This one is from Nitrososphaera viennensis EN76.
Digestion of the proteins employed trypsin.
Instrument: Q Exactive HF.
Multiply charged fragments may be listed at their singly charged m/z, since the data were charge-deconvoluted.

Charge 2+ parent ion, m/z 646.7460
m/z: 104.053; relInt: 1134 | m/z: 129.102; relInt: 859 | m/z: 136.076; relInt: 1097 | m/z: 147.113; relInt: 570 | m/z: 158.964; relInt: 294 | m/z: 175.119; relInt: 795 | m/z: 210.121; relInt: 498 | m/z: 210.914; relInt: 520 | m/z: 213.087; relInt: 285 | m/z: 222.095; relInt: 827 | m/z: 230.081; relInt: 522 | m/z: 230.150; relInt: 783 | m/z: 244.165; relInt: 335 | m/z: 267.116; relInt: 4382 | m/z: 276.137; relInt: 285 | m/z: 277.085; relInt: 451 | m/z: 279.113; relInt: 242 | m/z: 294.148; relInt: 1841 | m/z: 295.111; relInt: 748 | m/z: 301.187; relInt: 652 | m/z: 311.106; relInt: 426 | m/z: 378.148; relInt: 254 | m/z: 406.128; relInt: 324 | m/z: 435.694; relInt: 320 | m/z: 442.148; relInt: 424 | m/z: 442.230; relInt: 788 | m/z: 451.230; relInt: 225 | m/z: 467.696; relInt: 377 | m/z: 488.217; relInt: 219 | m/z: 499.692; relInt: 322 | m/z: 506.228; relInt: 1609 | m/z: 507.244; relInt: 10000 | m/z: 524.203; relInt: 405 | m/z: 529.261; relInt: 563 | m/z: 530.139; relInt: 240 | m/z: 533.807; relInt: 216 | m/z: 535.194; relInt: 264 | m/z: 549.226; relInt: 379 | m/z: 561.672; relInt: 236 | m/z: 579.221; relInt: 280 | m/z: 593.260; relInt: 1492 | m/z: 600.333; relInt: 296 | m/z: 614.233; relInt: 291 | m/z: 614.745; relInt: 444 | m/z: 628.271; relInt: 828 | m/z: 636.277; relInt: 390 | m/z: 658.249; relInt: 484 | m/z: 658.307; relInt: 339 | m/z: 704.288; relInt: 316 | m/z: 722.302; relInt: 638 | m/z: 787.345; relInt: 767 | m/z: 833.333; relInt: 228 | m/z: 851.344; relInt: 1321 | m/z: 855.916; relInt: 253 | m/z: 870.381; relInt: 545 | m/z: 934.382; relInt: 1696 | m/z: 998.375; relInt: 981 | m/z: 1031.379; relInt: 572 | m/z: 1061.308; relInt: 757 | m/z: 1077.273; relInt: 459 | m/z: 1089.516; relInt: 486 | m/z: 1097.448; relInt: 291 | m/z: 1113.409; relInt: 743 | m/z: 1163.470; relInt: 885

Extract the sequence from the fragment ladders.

Precursor at m/z 646.7460 and 2+, hence neutral mass 1291.477 Da.

With water plus a proton (19.018) as the starting point, the y ladder from the C-terminus reads:
y1 147.113: +128.095 = K
y2 294.148: +147.035 = M(+15.99)
y4 506.228: +212.080 = tentatively D + P, order unknown
y5 593.260: +87.032 = S
y6 722.302: +129.042 = E
y7 851.344: +129.042 = E
y8 998.375: +147.031 = M(+15.99)
The gap from the last y ion to the whole peptide (MH+) is 294.11, which corresponds to tentatively F + M(+15.99), or M + Y, order unknown

The b series is read from the N-terminus and starts from a proton (1.007):
b2 295.111: +294.104 = tentatively F + M(+15.99), or M + Y, order unknown
b3 442.148: +147.037 = M(+15.99)

Result: [gap 294.104]M(ox)EES[gap 212.080]M(ox)K, incomplete where a mass is shown.

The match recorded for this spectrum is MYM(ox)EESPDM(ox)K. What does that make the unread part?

The gap of 294.104 is MY, calculated 294.104.
The gap of 212.080 is PD, calculated 212.080.
The peptide's calculated mass is 1291.477 Da.

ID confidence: confident, 99%
Peak assignments: a(2) = 267.12 | y(2) = 294.15 | y(8)-CH4SO = 934.38 | y(4) = 506.23 | y(5) = 593.26 | y(7) = 851.34 | M immonium = 104.05 | Y immonium = 136.08 | y(8) = 998.38 | y(1)-H2O = 129.10 | y(4)-CH4SO = 442.23 | y(2)-CH4SO = 230.15 | y(7)-CH4SO = 787.35 | b(2) = 295.11 | y(6) = 722.30 | y(1) = 147.11 | y(5)-CH4SO = 529.26 | parent-CH4SO++ = 614.75 | b(3) = 442.15 | y(8)-CH4SO++ = 467.70 | y(6)-CH4SO = 658.31 | int M(ox)EE = 406.13 | y(8)++ = 499.69 | y(6)-H2O = 704.29 | y(9)-CH4SO = 1097.45 | y(2)-H2O = 276.14 | b(3)-CH4SO = 378.15 | y(7)-H2O = 833.33 | y(4)-H2O = 488.22